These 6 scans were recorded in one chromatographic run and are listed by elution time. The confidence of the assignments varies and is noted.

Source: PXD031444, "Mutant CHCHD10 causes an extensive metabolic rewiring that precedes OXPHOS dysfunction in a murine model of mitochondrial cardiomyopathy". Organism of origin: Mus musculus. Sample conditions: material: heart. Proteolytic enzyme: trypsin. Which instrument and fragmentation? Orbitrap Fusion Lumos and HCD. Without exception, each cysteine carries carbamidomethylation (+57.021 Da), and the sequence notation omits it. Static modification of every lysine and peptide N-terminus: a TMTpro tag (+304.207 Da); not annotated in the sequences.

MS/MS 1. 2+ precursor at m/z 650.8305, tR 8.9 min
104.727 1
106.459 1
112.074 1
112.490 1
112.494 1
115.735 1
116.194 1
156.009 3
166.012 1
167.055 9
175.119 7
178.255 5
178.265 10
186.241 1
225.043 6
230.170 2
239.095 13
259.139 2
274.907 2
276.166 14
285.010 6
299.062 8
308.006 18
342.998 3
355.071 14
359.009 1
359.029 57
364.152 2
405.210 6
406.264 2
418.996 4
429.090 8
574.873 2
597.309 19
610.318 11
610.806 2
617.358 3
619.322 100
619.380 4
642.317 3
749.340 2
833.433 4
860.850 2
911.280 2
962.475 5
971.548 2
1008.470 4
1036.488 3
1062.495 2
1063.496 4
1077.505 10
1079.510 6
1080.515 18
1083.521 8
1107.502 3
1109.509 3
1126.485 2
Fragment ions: none
Peptide call: no peptide assigned

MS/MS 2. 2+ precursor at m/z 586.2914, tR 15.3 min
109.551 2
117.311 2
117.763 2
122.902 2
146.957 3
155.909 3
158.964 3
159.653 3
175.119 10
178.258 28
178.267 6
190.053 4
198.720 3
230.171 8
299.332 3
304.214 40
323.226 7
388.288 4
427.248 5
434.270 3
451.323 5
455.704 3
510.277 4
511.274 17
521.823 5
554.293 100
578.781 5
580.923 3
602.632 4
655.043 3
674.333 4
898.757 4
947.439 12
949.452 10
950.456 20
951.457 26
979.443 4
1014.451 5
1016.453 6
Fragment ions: none
Peptide call: no confident match

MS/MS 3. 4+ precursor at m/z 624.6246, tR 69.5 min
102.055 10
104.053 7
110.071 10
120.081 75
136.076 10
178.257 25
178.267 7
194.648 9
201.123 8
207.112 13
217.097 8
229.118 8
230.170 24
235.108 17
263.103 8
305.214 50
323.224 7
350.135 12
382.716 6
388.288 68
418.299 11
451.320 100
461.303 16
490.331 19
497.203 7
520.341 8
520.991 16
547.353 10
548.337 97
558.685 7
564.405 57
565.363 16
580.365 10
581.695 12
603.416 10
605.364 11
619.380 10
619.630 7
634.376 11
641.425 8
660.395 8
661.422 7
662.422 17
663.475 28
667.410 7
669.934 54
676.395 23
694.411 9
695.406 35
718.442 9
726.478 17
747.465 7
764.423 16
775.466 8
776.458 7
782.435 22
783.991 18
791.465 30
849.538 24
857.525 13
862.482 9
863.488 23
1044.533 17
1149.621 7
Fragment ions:
102.055	E immonium
305.214	whole tag
451.320	y1
564.405	y2
603.416	internal AVK
619.380	internal KGE
641.425	y6^2
663.475	y3
718.442	internal VKGE
726.478	y8^2
849.538	y5
1044.533	b7
Peptide call: GNNIDPEAVKGEVLK
Probability: 85%
Other possibilities: something unlisted (prob. 15%)
Chemical formula: C92[13C]21H190N22[15N]6O33 | Monoisotopic mass: 2494.4577 Da | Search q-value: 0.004 | Protein: Hepatocyte growth factor receptor (Met, P16056) | Residues: 861-875

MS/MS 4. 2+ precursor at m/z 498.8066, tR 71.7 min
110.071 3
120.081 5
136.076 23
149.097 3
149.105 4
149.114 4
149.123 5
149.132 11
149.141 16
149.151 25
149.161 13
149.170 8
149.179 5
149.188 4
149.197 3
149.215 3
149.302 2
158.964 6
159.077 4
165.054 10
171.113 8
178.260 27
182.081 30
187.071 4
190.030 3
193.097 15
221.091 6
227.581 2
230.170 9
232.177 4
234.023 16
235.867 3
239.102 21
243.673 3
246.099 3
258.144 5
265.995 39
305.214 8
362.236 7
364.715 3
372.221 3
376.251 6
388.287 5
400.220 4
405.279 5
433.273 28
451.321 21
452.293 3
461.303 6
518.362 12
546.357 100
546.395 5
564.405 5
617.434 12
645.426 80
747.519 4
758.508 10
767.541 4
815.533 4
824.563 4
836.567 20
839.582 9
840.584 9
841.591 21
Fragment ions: none
Peptide call: none found

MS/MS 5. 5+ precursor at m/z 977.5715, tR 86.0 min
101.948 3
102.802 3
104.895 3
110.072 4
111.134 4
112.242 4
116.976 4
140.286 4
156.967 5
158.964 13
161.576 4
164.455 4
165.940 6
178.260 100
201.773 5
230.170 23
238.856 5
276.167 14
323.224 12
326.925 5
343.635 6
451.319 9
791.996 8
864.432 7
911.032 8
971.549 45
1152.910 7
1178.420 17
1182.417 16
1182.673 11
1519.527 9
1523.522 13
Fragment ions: none
Peptide call: unknown

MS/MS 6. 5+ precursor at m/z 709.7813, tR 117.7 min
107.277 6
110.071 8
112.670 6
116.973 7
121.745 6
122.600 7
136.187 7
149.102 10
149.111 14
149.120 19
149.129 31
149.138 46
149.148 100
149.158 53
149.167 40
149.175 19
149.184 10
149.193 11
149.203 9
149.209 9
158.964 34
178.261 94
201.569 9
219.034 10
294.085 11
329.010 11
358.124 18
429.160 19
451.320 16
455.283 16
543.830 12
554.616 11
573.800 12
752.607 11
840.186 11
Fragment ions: none
Peptide call: unassigned